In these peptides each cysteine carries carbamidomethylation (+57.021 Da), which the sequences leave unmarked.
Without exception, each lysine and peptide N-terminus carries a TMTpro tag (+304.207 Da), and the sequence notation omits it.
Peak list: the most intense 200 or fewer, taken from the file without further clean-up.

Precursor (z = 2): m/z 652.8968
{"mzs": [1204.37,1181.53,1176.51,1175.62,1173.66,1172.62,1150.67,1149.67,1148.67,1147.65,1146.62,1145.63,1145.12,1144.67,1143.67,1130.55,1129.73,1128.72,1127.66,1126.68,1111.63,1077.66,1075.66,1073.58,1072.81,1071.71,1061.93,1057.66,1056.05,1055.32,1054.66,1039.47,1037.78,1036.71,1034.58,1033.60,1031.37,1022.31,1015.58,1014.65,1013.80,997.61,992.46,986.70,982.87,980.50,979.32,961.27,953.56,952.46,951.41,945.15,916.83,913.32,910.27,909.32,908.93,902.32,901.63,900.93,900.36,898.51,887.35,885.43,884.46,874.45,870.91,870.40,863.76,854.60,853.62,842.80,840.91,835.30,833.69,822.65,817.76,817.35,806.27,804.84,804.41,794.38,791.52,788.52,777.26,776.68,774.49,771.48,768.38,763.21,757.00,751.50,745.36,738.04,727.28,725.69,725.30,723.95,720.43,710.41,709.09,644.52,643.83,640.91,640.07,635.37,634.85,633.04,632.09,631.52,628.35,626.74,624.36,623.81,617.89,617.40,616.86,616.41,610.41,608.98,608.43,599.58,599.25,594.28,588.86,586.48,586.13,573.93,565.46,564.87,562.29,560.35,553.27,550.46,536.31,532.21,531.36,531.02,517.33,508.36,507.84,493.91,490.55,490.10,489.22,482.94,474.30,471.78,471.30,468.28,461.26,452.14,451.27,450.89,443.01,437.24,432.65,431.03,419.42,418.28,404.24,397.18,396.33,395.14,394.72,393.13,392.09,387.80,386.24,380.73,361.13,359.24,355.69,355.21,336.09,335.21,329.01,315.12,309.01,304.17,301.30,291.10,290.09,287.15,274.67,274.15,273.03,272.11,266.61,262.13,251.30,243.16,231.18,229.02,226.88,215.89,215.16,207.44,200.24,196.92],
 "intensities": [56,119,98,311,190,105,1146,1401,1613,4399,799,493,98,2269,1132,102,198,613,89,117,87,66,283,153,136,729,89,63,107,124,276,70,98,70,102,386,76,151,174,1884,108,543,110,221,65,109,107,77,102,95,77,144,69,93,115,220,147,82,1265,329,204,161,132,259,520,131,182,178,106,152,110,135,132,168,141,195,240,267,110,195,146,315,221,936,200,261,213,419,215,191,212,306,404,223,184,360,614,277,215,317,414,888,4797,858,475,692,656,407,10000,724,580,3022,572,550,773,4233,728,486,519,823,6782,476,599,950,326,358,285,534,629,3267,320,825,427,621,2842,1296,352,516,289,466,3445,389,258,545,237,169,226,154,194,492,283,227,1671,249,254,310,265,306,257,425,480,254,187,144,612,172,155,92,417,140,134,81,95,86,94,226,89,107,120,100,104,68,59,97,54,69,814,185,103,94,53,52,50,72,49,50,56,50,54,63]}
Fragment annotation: y5+ 404.24, y6+ +L 517.33, y8+ +VE 745.36, b1+ +R 461.26, b2+ +V 560.35, b4+ +VE 788.52, b5+ +L 901.63, b5++ 451.27, b6+ +L 1014.65, b6++ 507.84, b7+ +G 1071.71, b7++ 536.31, b8+ +G 1128.72, b8++ 564.87, b9++ +S 608.43, y4-H2O+ 273.03, y5-H2O+ 386.24, y7-H2O+ 628.35, b4-NH3+ 771.48, b5-NH3+ 884.46, b6-NH3+ 997.61, b7-NH3+ 1054.66, a2+ 532.21, a3+ 631.52, parent-H2O++ 643.83, b5-NH3+ iso1 885.43, b6+ iso1 1015.58, b7+ iso1 1072.81, b8+ iso1 1129.73
Proposed sequence: RVVELLGGSA, very strong, 99%
Mods: only the fixed ones
Chemical formula: C51[13C]7H102N14[15N]2O17
Precursor error: +0.5 ppm
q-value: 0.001
Species: Streptomyces formicae
Measured neutral mass: 1303.779 Da

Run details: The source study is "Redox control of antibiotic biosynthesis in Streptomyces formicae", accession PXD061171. The sample derives from Streptomyces formicae. Protease for the digest: trypsin. Fragment spectra were generated by CID and measured on Orbitrap Eclipse. Expect fragment mass errors of up to 0.5 m/z.